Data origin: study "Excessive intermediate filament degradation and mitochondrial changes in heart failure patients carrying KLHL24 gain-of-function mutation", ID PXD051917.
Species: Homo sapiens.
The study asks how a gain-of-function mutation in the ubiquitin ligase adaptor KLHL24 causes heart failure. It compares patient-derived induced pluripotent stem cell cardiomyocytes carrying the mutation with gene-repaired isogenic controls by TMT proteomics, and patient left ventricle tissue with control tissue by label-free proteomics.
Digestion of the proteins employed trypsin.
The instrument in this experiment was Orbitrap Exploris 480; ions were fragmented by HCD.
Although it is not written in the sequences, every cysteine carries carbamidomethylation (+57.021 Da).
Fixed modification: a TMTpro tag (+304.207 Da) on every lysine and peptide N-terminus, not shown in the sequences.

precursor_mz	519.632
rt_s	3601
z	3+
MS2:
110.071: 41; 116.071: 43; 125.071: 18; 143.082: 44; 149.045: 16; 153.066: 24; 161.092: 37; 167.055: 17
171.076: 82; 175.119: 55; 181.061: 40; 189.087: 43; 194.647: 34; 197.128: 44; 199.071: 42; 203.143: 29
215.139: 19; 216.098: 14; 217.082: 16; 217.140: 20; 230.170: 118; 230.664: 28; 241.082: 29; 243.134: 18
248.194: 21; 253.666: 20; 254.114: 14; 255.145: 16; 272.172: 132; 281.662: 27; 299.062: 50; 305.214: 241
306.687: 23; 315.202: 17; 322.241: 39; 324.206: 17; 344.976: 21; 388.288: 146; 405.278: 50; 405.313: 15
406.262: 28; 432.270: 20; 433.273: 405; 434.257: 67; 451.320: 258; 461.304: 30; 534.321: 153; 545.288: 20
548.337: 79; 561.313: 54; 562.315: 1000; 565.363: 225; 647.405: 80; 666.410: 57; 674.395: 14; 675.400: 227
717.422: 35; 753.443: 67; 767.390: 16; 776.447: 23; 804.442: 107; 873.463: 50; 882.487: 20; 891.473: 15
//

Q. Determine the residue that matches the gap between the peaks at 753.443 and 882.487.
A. Delta = 129.044; match: glutamate (E) (residue mass 129.043).

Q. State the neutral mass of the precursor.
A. 1555.874 Da, found by subtracting 1.00728 from the m/z and multiplying the difference by 3.

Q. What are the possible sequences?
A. QEIESTNK
Est. probability: 0.99

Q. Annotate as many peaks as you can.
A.
internal-ST-CO	161.092
internal-ST-H2O	171.076
internal-ST	189.087
internal-ES-H2O	199.071
internal-EI-CO	215.139
internal-TN	216.098
internal-ES	217.082
internal-EI	243.134
whole tag	305.214
a1	405.278
b1	433.273
y1	451.320
a2	534.321
b2-NH3	545.288
y2-NH3	548.337
b2	562.315
y2	565.363
a3	647.405
y3	666.410
b3	675.400
y4	753.443
a4	776.447
b4	804.442
b5-H2O	873.463
y5	882.487
b5	891.473

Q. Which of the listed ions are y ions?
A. y1, y2, y3, y4 and y5.